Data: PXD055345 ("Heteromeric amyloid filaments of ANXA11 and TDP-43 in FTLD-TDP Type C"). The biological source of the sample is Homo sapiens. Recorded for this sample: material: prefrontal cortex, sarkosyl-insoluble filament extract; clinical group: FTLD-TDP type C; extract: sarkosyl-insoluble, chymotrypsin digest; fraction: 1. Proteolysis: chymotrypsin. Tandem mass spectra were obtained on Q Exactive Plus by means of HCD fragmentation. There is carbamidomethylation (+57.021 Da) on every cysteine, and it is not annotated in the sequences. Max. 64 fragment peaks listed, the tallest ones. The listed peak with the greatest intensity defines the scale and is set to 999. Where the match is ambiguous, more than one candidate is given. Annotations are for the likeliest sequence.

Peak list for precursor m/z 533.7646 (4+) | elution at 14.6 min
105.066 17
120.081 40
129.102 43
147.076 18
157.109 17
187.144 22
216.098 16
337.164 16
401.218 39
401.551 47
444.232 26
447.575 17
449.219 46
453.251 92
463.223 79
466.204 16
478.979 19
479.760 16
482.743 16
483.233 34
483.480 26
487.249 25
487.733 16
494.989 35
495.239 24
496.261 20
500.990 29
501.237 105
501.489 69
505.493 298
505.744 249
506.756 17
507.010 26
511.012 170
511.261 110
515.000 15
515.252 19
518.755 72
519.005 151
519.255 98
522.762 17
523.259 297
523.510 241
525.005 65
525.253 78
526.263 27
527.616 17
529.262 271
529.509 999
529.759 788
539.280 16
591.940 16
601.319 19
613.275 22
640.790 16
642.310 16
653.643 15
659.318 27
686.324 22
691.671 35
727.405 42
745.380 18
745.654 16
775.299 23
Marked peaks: 745.380 y(7), 479.760 y(9)++ +GR, 601.319 y(11)++ +SR, 401.218 y(11)+++, 444.232 y(12)+++ +E, 487.249 y(13)+++ +E, 659.318 y(17)+++, 337.164 b(5)++, 466.204 b(7)++ +EE, 463.223 b(11)+++, 525.253 b(13)+++ +EG, 591.940 b(15)+++ +AE, 526.263 b(4)-H2O, 529.262 parent-H2O++++, 529.509 parent-NH3++++, 401.551 y(11)+++ iso1, 529.759 parent-NH3++++ iso1
Plausible peptides:
* RARCEEESRGREGAERAL, high, 90%
Modified residues: only the fixed ones; Chemical formula: C82H142N34O31S; Monoisotopic mass: 2131.0301 Da; Mass error: -0.4 ppm; Matched intensity: 47%; Bonds covered: 8 of 17; Protein match: Alpha-internexin (INA, Q16352); Residues: 179-196; Taxon: Homo sapiens; Residues whose order the peaks leave open: A2-E5, S8-R9, G10-R11, E12-G13, A14-E15, R16-L18